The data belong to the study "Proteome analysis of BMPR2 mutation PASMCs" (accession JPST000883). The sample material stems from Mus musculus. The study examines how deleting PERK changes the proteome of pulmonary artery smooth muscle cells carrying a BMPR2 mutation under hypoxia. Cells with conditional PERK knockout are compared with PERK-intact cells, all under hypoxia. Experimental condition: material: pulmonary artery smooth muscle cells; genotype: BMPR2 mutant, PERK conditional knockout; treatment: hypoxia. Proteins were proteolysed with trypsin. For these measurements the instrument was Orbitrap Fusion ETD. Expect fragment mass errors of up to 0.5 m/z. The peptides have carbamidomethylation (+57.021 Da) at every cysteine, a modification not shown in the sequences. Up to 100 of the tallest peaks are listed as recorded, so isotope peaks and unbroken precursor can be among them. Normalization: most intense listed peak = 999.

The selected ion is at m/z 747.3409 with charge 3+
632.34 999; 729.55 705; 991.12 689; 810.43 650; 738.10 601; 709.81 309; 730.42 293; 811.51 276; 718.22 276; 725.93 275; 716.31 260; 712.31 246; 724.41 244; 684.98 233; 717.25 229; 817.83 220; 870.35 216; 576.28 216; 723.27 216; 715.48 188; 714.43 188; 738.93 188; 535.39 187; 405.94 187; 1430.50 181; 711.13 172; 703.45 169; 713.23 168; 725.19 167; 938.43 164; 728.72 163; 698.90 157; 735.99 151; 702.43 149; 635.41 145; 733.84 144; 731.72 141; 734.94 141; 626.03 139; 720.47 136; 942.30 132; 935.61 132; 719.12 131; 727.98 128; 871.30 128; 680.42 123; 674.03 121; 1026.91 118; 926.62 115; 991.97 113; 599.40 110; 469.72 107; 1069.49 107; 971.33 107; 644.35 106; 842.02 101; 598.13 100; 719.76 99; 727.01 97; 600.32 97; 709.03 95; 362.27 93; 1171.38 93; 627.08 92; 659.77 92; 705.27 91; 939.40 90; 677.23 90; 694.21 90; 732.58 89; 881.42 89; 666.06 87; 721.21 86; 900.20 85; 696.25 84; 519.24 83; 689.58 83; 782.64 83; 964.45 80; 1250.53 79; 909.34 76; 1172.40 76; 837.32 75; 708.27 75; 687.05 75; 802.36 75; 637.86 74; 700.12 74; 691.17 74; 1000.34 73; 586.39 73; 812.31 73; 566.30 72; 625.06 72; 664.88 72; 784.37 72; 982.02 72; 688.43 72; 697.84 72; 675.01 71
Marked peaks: y5+ = 519.24, y6+ +G = 576.28, y8+ +PH = 810.43, y9+ +A = 881.42, y10+ +G = 938.43, y10++ = 469.72, y11+ +M = 1069.49, y11++ = 535.39, y13++ +AE = 635.41, y14++ +V = 684.98, y17++ +EY[+79.9663]E = 935.61, y18++ +E = 1000.34, y19+++ +K = 709.81, b7+ = 971.33, b9+ +AE = 1171.38, b9++ = 586.39, b11++ +MG = 680.42, b12+ +A = 1430.50, y18-H2O++ = 991.12, y8+ isotope = 811.51, y10+ isotope = 939.40, b9+ isotope = 1172.40
Proposed peptide: IKEEY[+79.9663]EVAEMGAPHGSASVR, very strong, 98%
Modified residues: phosphorylation on Y5; Elemental formula: C92H147N26O35PS; Monoisotopic mass: 2238.9980 Da; Cleavages seen: 11 of 19; Species: Mus musculus; Observed mass: 2239.001 Da